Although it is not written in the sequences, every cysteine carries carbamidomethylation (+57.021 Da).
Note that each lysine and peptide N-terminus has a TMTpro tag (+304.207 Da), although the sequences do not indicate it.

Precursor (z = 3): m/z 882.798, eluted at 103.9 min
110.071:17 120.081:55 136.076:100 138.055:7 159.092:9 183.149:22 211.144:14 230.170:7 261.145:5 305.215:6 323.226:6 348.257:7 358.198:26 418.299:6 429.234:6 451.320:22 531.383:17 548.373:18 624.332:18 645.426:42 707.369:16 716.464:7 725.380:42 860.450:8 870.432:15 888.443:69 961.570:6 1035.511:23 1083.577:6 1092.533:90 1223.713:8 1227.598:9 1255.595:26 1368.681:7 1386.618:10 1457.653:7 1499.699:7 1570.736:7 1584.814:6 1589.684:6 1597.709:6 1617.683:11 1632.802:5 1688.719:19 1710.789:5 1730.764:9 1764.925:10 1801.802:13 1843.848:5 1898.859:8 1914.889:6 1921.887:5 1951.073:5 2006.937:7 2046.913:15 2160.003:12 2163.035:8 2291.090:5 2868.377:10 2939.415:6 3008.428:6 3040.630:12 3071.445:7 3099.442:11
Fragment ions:
136.076	imm. Y
120.081	imm. F
645.426	y(3)
451.320	y(1)
548.373	y(2)
531.383	b(2)
159.092	imm. W
716.464	y(4)
418.299	b(1)
305.215	cleaved tag
961.570	b(6)-H2O
1584.814	b(11)
Candidate: LIPYTSVEDFDWCAPPK
Reliability: 90%
Mods: only the fixed ones
Molecular formula: C111[13C]14H186N22[15N]4O34S
Matched intensity: 30%
Backbone bonds with an ion: 7 of 16
Measured neutral mass: 2645.372 Da
Order not shown by the fragments: P3-D11, W12-C13

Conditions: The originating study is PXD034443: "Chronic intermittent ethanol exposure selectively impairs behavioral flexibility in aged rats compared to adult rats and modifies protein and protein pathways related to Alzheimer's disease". Species: Rattus norvegicus. Sample conditions: material: hippocampus; time: young adult (8 weeks old at start); tmt mix: ethanol gavage and water gavage rats; fraction: 8. Protease used: trypsin. Measured on Q Exactive HF.